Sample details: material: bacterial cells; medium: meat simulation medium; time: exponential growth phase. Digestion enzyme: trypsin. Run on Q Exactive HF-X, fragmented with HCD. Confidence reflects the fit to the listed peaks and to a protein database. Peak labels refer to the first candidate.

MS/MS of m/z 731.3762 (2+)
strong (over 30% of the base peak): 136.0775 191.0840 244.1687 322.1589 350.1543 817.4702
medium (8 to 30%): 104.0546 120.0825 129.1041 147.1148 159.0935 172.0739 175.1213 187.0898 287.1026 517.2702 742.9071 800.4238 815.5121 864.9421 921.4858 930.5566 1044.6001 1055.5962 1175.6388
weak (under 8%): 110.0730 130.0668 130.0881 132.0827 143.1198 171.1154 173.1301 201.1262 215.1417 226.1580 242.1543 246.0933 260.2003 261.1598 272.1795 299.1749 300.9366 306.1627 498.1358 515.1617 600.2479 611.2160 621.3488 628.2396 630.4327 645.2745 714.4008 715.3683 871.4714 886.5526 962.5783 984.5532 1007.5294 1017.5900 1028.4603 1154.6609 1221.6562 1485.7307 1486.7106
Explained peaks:
y7 817.47
b3 287.10
b2 172.07
y9 1044.60
y8 930.56
y10 1175.64
immonium M 104.05
y1 175.12
b6 645.27
y5 621.35
b5-17 515.16
y2 306.16
Sequence: NGDMNLPVTTIMR (prob. 99%)
Molecular formula: C60H104N18O20S2
Mass error: +18.0 ppm
Matched intensity: 29%
Residues whose order the peaks leave open: N1-G2, P7-V8, T9-I11